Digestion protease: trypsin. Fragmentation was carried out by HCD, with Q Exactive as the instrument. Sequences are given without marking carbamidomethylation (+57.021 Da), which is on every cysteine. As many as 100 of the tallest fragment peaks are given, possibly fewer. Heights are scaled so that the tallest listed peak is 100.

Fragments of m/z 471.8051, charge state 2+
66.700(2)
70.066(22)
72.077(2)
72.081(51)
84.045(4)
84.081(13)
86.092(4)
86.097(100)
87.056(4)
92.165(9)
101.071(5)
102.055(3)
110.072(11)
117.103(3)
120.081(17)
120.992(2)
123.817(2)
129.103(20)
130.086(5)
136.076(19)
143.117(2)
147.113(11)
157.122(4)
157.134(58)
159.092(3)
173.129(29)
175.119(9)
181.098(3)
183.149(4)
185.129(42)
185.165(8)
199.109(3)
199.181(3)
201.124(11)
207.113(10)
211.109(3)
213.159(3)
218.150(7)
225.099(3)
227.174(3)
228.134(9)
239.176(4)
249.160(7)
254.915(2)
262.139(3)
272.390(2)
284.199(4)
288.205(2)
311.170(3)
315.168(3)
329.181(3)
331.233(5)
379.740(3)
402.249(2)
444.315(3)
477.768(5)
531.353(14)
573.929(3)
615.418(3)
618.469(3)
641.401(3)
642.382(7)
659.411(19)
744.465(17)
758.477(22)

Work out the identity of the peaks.
72.081 -> imm(V); 84.045 -> imm(Q-NH3); 84.081 -> imm(K-NH3); 86.097 -> imm(L/I); 101.071 -> imm(Q); 129.103 -> y1-H2O; 130.086 -> y1-NH3; 147.113 -> y1; 157.134 -> a2; 185.129 -> b2; 185.165 -> int(LV-CO); 199.181 -> int(LL-CO); 201.124 -> y2-NH3; 213.159 -> int(LV); 218.150 -> y2; 227.174 -> int(LL); 228.134 -> int(VQ); 284.199 -> b3; 311.170 -> int(QSL-H2O); 315.168 -> int(VQS); 329.181 -> int(QSL); 331.233 -> y3; 379.740 -> y7^2+; 444.315 -> y4; 531.353 -> y5; 641.401 -> y6-H2O; 642.382 -> y6-NH3; 659.411 -> y6; 758.477 -> y7

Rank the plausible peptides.
ALVQSLLAK (confident, 99%)

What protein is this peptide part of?
ADP-ribosylhydrolase ARH3 (Adprs, Q8CG72), residues 90 to 98.